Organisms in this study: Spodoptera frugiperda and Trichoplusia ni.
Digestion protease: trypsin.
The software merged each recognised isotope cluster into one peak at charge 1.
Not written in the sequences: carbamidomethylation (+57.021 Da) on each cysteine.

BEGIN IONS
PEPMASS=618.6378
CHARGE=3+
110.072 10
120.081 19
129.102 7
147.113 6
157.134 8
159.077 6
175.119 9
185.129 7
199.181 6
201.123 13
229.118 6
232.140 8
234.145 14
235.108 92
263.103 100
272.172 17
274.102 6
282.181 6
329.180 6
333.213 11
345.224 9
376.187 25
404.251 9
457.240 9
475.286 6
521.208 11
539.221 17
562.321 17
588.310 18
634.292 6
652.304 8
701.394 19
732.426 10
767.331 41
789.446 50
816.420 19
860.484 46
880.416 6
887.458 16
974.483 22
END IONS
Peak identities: 110.072: immonium H, 175.119: y(1), 232.140: y(2), 274.102: SAD internal, 329.180: NTL internal, 345.224: y(3), 457.240: y(4)-NH3, 521.208: b(5)-H2O, 539.221: b(5), 588.310: y(5), 634.292: b(6)-H2O, 652.304: b(6), 701.394: y(6), 767.331: b(7), 816.420: y(7), 880.416: b(8), 887.458: y(8), 974.483: y(9)
What it could be:
1. HGENTLDISADLNELGR | 0.99
PTMs: none | Theoretical neutral mass: 1852.8915 Da | Share of listed intensity explained: 33% | Backbone bonds with an ion: 11 of 16 | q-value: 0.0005 | Neutral mass: 1852.892 Da | Stretches of unproven order: H1-T5, N13-E14